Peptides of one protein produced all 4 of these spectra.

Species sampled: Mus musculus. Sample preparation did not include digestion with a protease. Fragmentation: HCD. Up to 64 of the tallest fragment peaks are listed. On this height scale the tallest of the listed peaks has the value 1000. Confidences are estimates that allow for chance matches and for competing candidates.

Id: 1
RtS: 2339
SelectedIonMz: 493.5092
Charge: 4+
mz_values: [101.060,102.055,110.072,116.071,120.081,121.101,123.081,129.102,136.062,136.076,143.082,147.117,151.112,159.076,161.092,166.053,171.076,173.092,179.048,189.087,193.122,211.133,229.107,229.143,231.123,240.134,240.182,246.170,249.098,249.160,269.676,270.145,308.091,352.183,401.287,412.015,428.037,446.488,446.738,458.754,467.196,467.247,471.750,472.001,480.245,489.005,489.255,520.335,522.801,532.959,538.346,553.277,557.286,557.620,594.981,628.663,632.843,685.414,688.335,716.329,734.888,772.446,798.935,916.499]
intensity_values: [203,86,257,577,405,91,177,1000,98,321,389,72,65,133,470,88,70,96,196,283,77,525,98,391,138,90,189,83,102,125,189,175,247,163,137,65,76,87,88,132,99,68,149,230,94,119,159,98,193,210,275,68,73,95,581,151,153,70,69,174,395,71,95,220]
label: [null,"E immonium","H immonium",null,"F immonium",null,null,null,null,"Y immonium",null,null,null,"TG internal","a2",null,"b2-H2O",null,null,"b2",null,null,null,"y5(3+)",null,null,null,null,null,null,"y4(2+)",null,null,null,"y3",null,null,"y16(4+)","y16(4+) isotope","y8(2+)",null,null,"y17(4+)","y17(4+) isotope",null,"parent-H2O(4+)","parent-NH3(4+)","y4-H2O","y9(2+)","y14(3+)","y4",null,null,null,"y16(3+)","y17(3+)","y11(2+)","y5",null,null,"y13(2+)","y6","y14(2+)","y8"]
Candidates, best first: {"STGEKGFGYKGSSFHRII": "99%"}

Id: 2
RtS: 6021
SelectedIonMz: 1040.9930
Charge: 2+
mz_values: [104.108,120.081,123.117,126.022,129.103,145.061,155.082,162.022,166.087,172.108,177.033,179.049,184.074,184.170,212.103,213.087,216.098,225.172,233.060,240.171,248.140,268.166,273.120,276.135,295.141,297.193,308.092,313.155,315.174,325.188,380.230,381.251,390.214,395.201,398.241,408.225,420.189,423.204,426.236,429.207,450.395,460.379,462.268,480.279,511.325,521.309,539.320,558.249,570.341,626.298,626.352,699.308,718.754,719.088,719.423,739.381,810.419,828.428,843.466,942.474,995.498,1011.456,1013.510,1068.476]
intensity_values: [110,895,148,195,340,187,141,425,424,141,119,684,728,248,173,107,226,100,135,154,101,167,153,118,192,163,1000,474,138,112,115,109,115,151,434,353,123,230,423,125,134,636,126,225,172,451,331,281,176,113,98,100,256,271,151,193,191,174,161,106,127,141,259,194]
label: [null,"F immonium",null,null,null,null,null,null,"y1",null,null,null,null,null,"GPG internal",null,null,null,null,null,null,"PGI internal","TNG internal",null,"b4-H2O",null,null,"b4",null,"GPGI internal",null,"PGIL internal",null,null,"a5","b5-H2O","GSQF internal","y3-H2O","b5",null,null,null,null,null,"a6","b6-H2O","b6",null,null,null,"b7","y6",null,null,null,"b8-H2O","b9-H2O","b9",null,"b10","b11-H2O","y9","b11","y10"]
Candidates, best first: {"TGPGILSMANAGPNTNGSQFF": "99%"}

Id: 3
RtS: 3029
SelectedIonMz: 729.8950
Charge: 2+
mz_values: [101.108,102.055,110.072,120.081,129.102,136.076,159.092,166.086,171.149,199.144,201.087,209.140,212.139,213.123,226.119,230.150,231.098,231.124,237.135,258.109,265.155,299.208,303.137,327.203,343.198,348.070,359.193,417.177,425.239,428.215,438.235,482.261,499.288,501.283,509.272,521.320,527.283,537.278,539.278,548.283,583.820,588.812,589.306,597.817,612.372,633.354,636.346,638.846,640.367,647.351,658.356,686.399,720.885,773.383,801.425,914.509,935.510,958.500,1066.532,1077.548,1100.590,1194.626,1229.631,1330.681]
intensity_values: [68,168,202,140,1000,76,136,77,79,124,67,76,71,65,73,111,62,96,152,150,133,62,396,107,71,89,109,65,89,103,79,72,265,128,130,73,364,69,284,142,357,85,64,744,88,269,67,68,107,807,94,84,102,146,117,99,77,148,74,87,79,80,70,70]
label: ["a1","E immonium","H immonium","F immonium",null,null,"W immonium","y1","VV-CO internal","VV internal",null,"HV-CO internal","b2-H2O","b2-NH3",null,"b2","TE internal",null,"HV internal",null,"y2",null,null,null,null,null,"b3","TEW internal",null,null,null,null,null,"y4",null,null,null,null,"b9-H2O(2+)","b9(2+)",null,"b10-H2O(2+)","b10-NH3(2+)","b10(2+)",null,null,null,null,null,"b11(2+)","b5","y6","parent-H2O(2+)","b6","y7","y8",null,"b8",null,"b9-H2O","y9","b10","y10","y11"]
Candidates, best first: {"KTEWLDGKHVVF": "99%"}

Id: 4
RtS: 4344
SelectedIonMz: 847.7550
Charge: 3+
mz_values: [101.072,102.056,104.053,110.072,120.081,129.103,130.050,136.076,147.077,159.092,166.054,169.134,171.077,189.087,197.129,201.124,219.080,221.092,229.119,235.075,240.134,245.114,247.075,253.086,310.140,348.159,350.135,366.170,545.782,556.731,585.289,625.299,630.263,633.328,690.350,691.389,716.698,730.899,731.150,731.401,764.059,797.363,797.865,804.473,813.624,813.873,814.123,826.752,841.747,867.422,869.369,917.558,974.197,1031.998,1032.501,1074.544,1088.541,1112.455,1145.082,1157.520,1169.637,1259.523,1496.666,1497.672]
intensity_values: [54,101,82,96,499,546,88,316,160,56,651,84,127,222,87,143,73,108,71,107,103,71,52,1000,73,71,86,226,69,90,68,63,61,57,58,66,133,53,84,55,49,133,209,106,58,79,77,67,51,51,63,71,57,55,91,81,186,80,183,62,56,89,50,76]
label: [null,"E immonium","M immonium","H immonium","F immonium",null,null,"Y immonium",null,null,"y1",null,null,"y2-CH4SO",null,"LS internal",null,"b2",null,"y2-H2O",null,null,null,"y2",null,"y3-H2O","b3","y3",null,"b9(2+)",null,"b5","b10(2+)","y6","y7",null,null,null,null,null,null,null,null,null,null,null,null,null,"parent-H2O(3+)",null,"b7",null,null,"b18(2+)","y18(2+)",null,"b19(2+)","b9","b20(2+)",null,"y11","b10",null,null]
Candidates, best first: {"YGEKFEDENFILKHTGPGILSM[Oxidation]": "99%"}

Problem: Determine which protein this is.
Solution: Peptidyl-prolyl cis-trans isomerase A (Ppia, P17742).

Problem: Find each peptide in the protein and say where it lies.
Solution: STGEKGFGYKGSSFHRII (40-57), YGEKFEDENFILKHTGPGILSM (79-100), TGPGILSMANAGPNTNGSQFF (93-113), KTEWLDGKHVVF (118-129).

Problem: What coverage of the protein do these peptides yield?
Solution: The sequence coverage is 65 of 164 residues, equal to 40%.